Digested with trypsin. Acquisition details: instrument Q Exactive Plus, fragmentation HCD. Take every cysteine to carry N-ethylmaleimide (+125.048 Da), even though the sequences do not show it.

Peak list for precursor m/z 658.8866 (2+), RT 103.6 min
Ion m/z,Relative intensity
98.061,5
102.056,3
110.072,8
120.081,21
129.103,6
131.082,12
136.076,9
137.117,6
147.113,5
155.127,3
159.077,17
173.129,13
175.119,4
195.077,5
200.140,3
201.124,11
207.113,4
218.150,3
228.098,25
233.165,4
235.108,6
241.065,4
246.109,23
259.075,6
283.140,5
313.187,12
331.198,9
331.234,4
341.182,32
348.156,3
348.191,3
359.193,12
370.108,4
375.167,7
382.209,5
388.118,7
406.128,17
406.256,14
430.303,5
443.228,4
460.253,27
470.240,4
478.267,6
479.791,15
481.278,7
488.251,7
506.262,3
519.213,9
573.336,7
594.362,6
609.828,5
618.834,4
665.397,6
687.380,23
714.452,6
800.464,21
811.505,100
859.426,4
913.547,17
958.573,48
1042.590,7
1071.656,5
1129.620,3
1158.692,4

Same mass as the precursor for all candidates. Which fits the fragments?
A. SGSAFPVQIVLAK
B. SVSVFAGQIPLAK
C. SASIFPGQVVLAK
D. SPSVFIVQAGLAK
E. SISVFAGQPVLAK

Answer: C (SASIFPGQVVLAK).

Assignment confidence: very strong
Peaks accounted for: y1 +K = 147.113, y2 +A = 218.150, y3 +L = 331.234, y4 +V = 430.303, y7 +GQV = 714.452, y8 +P = 811.505, y8++ = 406.256, y9 +F = 958.573, y9++ = 479.791, y10 +I = 1071.656, y11 +S = 1158.692, b2 +SA = 159.077, b3 +S = 246.109, b4 +I = 359.193, b5 +F = 506.262, y1-H2O = 129.103, y2-H2O = 200.140, y2-NH3 = 201.124, b3-H2O = 228.098, b4-H2O = 341.182, b5-H2O = 488.251, a2 = 131.082, a4 = 331.198, a5 = 478.267, internal PGQ = 283.140, internal SIF = 348.191, internal PGQV = 382.209, internal PGQVV = 481.278, internal PGQVVL = 594.362, imm. F = 120.081